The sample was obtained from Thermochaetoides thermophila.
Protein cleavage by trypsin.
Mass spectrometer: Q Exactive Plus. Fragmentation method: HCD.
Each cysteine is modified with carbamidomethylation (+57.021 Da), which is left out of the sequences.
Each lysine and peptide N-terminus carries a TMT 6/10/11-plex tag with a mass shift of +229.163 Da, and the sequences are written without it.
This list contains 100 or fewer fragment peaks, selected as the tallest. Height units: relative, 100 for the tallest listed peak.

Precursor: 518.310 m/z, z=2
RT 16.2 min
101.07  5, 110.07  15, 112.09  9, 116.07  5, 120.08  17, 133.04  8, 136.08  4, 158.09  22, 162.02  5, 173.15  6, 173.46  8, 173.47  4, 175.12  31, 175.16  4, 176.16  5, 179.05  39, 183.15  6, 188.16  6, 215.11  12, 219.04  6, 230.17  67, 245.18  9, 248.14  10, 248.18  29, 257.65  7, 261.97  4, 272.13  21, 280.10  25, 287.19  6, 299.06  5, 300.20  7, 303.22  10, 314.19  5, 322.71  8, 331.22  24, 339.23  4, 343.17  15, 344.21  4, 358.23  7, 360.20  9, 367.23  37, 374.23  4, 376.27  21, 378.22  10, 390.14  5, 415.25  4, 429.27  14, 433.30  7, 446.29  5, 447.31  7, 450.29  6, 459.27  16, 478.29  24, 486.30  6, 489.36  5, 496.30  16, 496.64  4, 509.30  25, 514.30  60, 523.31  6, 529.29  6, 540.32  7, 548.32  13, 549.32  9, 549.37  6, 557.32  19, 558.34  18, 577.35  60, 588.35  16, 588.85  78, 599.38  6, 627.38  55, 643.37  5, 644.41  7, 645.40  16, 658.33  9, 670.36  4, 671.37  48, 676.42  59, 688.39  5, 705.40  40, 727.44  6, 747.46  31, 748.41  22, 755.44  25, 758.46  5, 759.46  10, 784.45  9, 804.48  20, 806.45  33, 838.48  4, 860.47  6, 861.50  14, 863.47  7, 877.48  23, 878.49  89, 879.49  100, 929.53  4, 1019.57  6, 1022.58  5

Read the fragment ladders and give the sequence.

The neutral mass calculated from the precursor m/z 518.310 and charge 2+ is 1034.605 Da.

Starting from water plus a proton (19.018), the y series reads from the C-terminus:
y1 175.12: +156.10 = R
y? 360.20: +185.08 = possibly A + N, or G + Q
y? 459.27: +99.07 = V
y? 558.34: +99.07 = V
y? 705.40: +147.06 = F
The whole peptide (MH+) lies 330.21 above the last y ion, matching T with the terminal +229.16

b series, reading in from the N-terminus, initial value a proton (1.007):
b1 331.22: +330.21 = T with the terminal +229.16
b2 478.29: +147.07 = F
b3 577.35: +99.06 = V
b4 676.42: +99.07 = V
b5 747.46: +71.04 = A
b6 804.48: +57.02 = G
b7 861.50: +57.02 = G
Delta mass, final b ion to full peptide (MH+ minus water): 156.10 = R

For the matched peptide, TFVVAGGR, the calculated mass is 1034.608 Da.

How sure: 99%
Identified fragments:
112.09  imm R-NH3
120.08  imm F
158.09  y(1)-NH3
175.12  y(1)
215.11  y(2)-NH3
230.17  intact tag
272.13  y(3)-NH3
303.22  a(1)
331.22  b(1)
343.17  y(4)-NH3
360.20  y(4)
450.29  a(2)
459.27  y(5)
478.29  b(2)
509.30  p-H2O²⁺
558.34  y(6)
577.35  b(3)
676.42  b(4)
705.40  y(7)
747.46  b(5)
804.48  b(6)
861.50  b(7)